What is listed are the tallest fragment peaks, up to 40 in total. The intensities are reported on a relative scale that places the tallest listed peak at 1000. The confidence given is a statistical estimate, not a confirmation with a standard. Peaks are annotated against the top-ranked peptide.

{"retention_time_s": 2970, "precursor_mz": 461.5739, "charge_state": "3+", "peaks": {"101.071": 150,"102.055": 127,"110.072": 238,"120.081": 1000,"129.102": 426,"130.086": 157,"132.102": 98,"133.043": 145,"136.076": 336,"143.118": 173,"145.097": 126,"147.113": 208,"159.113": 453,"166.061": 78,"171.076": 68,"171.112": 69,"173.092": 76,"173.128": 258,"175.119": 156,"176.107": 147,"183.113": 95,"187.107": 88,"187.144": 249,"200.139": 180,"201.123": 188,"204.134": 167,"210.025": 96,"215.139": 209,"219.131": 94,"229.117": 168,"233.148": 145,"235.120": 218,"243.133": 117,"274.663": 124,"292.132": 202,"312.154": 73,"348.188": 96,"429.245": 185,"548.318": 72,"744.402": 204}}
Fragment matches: 147.113 y_1 +K; 204.134 y_2 +G; 429.245 y_4 +PQ; 187.107 b_2 +SV; 129.102 y_1-H2O; 130.086 y_1-NH3; 159.113 a_2; 101.071 imm(Q); 102.055 imm(E); 110.072 imm(H); 136.076 imm(Y)
Top candidate: SVPHYAAVEPQGK
ID confidence: 90%
Modifications: none | Monoisotopic mass: 1381.6990 Da | Mass error: +0.6 ppm | Matched intensity: 34% | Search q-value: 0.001 | Taxon: Danio rerio | Observed mass: 1381.700 Da | Residues the ladder does not order: S1-V2, P3-E9, P10-Q11

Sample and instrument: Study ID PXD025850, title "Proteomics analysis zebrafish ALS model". The origin of the sample is Danio rerio. Sample details: material: whole larvae; time: 6 days post fertilization. The protease used was trypsin. Measured on Q Exactive.